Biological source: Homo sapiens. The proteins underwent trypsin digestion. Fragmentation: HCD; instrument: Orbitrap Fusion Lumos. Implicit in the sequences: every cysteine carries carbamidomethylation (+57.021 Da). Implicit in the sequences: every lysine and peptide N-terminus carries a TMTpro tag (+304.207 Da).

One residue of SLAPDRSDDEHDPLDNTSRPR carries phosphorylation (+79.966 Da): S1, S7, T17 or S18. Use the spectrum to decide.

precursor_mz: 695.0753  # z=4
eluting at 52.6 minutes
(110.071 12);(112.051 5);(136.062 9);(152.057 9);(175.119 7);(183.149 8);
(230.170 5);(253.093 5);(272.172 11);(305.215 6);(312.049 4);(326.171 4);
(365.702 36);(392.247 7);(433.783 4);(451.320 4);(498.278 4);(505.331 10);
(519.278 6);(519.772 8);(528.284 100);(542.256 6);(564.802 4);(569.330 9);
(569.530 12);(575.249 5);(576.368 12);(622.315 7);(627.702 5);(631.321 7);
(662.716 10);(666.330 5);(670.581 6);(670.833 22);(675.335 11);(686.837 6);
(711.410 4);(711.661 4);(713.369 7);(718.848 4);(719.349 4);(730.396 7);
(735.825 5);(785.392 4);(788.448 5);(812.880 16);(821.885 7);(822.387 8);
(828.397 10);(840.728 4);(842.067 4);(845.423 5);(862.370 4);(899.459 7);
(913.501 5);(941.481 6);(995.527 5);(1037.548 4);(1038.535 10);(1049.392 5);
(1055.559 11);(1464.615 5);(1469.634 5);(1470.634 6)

Site = S7; peptide = SLAPDRS[Phospho]DDEHDPLDNTSRPR. Ion(s) b1 at 392.247, b2 at 505.331 and b3 at 576.368: match for S7, no match for S1. Localization to S7 is in line with y6++ at 365.702, y9++ at 528.284 and y9 at 1055.559; localization to T17 is not. The ions y6++ at 365.702, y9++ at 528.284 and y9 at 1055.559 fit S7 and not S18.

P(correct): 0.99
Peak identities: 110.071: H immonium | 175.119: y1 | 253.093: internal HD | 272.172: y2 | 305.215: intact tag | 326.171: internal DPL | 365.702: y6++ | 392.247: b1 | 498.278: y4-NH3 | 505.331: b2 | 519.278: y9-H2O++ | 519.772: y9-NH3++ | 528.284: y9++ | 564.802: b8-H3PO4++ | 576.368: b3 | 622.315: b9-H3PO4++ | 670.581: prec-H3PO4++++ | 686.837: b10-H3PO4++ | 713.369: y6-NH3 | 718.848: y12++ | 719.349: y12++ M+1 | 730.396: y6 | 735.825: b10++ | 788.448: b5 | 812.880: b12-H3PO4++ | 828.397: y7-NH3 | 845.423: y7 | 941.481: y8-NH3 | 1037.548: y9-H2O | 1038.535: y9-NH3 | 1055.559: y9 | 1470.634: b10